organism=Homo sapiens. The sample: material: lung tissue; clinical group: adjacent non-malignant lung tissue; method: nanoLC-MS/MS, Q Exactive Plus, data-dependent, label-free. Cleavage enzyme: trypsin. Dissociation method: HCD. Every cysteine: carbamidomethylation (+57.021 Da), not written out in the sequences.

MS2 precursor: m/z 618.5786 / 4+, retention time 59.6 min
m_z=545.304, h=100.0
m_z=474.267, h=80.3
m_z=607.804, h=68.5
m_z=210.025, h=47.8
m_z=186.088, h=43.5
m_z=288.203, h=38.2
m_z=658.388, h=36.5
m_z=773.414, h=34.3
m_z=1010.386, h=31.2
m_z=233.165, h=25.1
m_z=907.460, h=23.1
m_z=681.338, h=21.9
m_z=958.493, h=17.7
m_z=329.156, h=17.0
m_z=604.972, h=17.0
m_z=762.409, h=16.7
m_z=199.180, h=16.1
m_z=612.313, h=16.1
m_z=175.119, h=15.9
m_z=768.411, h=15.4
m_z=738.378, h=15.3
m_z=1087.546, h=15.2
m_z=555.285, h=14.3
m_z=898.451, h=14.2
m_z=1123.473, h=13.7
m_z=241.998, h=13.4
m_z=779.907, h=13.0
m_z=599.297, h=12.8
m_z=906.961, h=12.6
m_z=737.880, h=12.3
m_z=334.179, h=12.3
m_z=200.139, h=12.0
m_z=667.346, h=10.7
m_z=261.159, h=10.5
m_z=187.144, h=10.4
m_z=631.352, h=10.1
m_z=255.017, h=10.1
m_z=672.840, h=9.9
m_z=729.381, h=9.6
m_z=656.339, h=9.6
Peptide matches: {"ANLDKNKQTLEKENADLAGELR at M+1": "90%"}
Modified residues: none
Molecular formula: C103H176N32O38
Monoisotopic mass: 2469.2823 Da
Share of listed intensity explained: 55%
Bond coverage: 13 of 21
Order taken from the database: A1-N2, L3-N6, K7-Q8, E11-K12, N14-A15, G19-E20
Peak annotations: 175.119: y1; 288.203: y2; 474.267: y4; 545.304: y5; 658.388: y6; 773.414: y7; 958.493: y9; 1087.546: y10; 672.840: y12++; 729.381: y13++; 779.907: y14++; 762.409: y20+++; 186.088: b2; 656.339: b6; 906.961: b16++; 604.972: b16+++; 898.451: b16-NH3++; 907.460: b16++ M+1